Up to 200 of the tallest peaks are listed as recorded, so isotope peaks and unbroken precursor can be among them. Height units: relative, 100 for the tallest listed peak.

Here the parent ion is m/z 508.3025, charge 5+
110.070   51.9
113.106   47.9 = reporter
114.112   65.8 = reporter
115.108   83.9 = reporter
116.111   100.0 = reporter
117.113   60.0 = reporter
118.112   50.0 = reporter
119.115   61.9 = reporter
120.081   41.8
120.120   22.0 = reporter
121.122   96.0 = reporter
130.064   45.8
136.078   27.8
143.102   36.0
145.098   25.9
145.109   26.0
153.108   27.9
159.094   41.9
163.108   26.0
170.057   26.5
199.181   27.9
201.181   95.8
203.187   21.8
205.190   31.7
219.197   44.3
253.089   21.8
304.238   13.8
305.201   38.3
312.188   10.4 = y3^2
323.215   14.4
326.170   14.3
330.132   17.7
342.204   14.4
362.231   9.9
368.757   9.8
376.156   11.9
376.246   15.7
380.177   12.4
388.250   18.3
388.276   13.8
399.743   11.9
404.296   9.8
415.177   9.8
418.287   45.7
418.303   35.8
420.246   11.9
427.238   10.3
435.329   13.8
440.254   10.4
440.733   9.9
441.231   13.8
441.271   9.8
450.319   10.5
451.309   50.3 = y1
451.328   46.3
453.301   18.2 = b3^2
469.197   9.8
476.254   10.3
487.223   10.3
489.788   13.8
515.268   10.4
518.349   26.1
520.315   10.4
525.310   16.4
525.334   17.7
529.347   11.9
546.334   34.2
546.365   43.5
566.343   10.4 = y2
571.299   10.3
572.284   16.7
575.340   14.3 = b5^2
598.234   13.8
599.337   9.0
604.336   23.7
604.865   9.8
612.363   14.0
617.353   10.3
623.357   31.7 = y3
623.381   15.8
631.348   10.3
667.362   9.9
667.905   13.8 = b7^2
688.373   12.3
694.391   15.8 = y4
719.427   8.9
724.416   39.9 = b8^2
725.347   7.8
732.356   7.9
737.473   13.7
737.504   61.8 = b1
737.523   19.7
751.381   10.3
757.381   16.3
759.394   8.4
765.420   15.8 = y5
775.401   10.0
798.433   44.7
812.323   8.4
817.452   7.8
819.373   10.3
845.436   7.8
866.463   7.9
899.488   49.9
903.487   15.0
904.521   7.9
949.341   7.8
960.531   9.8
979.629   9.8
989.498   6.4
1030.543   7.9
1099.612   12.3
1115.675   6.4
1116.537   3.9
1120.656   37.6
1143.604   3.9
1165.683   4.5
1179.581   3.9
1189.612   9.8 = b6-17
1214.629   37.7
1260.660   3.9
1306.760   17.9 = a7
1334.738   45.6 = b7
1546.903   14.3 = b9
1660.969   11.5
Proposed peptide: [iTRAQ8plex]-K[iTRAQ8plex]PAEDGQLVILAAGDK[iTRAQ8plex]
Assignment confidence: 99%
PTMs: an iTRAQ 8-plex tag on the N-terminus, an iTRAQ 8-plex tag on K1 and an iTRAQ 8-plex tag on K16 | Precursor error: -9.1 ppm | Intensity explained: 34% | Source protein: Glyoxylate/succinic semialdehyde reductase (Ahy_A02g009788, A0A445EID0) | Position in protein: 125-140 | Observed mass: 2536.476 Da

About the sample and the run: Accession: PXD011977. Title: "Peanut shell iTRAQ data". This one is from Arachis hypogaea. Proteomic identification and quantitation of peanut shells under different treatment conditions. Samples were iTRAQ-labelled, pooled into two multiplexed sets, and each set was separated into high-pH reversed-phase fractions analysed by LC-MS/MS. Recorded for this sample: run type: fraction series; material: shell; extract: high-pH reversed-phase peptide fraction; itraq channels: mixed treatment conditions. Peptides were produced with trypsin as the protease. Instrument | TripleTOF 5600.